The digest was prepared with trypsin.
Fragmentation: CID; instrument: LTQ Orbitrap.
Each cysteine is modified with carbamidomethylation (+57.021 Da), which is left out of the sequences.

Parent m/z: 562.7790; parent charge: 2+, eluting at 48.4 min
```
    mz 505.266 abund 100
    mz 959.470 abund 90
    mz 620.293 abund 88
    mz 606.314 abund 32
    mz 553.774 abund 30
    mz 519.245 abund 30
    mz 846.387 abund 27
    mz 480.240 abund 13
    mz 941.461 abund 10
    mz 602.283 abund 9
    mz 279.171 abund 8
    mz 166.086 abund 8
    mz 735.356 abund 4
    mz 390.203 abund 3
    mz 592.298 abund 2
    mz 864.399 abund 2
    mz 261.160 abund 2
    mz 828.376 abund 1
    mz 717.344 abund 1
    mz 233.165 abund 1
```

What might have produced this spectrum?
FIEETPELF (near certain)

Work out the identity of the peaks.
y1: 166.086
y2: 279.171
y4: 505.266
y5: 606.314
y6: 735.356
y7: 864.399
b2: 261.160
b3: 390.203
b4: 519.245
b5: 620.293
b6: 717.344
b7: 846.387
b8: 959.470
b5-H2O: 602.283
b7-H2O: 828.376
b8-H2O: 941.461
a2: 233.165
a5: 592.298
parent-H2O++: 553.774

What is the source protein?
Pyruvate carboxylase (pycA, A0A0H3JRU9), residues 449 to 457.

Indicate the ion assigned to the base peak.
The ion observed at m/z 505.266 is y4. It represents the last 4 residues (PELF), charge 1+.